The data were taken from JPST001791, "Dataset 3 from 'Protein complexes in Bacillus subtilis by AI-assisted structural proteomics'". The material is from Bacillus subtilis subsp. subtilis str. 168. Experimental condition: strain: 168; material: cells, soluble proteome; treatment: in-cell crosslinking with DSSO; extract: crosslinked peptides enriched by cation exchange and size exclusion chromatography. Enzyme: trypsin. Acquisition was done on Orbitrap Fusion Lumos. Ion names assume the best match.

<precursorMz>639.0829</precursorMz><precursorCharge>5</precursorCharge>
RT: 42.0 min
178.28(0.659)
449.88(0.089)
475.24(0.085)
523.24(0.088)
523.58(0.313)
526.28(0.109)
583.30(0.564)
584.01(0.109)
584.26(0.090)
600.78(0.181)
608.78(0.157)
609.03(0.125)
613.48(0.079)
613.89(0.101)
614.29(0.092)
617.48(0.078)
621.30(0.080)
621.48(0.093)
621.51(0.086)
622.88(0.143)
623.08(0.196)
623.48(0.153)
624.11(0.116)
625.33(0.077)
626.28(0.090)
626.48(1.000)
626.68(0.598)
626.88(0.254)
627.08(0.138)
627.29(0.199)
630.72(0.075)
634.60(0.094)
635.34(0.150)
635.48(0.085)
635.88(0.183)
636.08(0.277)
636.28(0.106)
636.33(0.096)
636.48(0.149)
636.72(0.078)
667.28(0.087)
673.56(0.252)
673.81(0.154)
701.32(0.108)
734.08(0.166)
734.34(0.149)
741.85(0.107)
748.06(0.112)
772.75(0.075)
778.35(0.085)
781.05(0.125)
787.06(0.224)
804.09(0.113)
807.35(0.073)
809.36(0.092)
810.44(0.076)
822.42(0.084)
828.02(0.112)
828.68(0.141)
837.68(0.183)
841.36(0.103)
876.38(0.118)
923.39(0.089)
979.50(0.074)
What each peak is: 449.88: y11(3+), 523.24: y13(3+), 526.28: y4, 583.30: y5, 600.78: y10(2+), 626.28: precursor-64(5+), 635.48: precursor-18(5+), 841.36: b15(2+), 876.38: y15-18(2+)
Best candidate: (-17.03)-QM(+15.99)NQM(+15.99)IVHRGPDSDGYFHDEHVGFGFR
Reliability: 60%
Could also be: none found
Precursor neutral mass: 3190.378 Da